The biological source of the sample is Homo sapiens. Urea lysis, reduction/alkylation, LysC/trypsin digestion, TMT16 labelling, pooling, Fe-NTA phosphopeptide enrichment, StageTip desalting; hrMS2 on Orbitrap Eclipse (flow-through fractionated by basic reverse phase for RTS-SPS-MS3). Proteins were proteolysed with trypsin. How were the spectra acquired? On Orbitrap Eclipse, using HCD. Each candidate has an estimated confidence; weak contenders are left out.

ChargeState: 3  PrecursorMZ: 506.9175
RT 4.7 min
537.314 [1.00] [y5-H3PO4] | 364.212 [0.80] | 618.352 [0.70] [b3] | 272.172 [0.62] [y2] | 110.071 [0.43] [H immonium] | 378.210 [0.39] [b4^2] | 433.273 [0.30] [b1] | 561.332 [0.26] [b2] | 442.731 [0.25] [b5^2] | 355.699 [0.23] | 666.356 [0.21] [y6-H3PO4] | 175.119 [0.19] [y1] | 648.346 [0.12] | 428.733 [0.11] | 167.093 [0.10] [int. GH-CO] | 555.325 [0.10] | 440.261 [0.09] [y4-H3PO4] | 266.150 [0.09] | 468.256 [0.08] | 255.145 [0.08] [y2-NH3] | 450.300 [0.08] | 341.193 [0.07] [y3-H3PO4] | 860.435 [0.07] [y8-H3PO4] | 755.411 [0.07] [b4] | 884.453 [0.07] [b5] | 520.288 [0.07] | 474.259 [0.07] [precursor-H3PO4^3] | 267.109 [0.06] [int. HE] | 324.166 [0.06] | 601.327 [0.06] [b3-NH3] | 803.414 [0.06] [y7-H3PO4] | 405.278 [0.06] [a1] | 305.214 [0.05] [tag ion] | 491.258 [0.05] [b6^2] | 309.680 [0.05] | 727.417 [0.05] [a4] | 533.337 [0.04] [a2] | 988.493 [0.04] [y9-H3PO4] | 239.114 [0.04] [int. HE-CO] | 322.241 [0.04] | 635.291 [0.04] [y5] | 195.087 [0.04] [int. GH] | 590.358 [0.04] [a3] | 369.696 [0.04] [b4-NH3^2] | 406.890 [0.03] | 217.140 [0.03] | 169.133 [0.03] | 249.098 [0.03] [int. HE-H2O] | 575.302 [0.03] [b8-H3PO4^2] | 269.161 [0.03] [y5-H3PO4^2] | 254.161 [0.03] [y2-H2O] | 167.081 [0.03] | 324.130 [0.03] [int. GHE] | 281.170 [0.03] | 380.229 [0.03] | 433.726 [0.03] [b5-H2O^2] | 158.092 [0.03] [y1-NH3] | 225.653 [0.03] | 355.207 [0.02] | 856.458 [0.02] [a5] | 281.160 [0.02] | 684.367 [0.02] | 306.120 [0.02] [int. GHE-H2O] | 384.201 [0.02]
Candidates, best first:
* [+304.2071]-QQGHEPVS[+79.9663]PR [secure]
PTMs: a TMTpro tag on the N-terminus and phosphorylation on S8; Elemental formula: C55[13C]7H101N18[15N]2O22P; Calculated monoisotopic mass: 1517.7312 Da; Explained intensity: 74%; Protein match: WW domain-containing adapter protein with coiled-coil (WAC, Q9BTA9); Organism: Homo sapiens; Observed mass: 1517.731 Da; Order not fixed by the main ion series: V7-S8